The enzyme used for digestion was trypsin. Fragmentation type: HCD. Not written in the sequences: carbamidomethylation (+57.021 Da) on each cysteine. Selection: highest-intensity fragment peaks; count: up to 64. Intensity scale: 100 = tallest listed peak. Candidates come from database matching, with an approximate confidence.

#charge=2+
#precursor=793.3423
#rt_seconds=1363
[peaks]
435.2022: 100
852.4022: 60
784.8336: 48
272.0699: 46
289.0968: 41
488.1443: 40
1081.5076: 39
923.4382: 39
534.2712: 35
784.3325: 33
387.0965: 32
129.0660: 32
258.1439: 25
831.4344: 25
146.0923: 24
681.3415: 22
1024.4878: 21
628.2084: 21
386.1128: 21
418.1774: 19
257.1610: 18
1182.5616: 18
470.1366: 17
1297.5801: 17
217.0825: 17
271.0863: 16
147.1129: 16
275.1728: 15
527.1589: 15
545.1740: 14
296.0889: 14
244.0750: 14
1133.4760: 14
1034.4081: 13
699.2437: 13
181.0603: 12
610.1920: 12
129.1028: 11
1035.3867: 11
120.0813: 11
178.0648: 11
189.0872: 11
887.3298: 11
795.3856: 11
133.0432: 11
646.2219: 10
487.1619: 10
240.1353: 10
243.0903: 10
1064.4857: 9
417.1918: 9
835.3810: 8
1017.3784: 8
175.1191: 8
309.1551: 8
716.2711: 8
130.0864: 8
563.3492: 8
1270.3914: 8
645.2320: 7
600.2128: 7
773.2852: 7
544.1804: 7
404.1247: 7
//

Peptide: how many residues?
The peptide has 14 residues.

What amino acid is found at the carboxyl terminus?
Lysine, symbol K.

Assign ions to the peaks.
120.0813 immonium F; 129.0660 internal AG; 129.1028 y1-H2O; 130.0864 y1-NH3; 133.0432 immonium C(cam); 147.1129 y1; 189.0872 internal DT-CO; 217.0825 internal DT; 257.1610 y2-H2O; 258.1439 y2-NH3; 271.0863 b2-H2O; 272.0699 b2-NH3; 275.1728 y2; 289.0968 b2; 386.1128 b3-H2O; 387.0965 b3-NH3; 404.1247 b3; 417.1918 y3-H2O; 418.1774 y3-NH3; 435.2022 y3; 487.1619 b4-H2O; 488.1443 b4-NH3; 534.2712 y4; 544.1804 b5-H2O; 545.1740 b5-NH3; 645.2320 b6-H2O; 646.2219 b6-NH3; 681.3415 y5; 716.2711 b7-H2O; 773.2852 b8-H2O; 784.3325 precursor-H2O^2; 784.8336 precursor-NH3^2; 795.3856 y6; 835.3810 y7-NH3; 852.4022 y7; 887.3298 b9-H2O; 923.4382 y8; 1024.4878 y9; 1034.4081 b10-H2O; 1035.3867 b10-NH3; 1064.4857 y10-NH3; 1081.5076 y10; 1133.4760 b11-H2O; 1182.5616 y11; 1297.5801 y12

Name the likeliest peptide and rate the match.
QCDTGTAGNFVCQK
Probability correct: 0.99

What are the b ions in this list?
b2 and b3.

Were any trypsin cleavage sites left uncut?
No site was missed.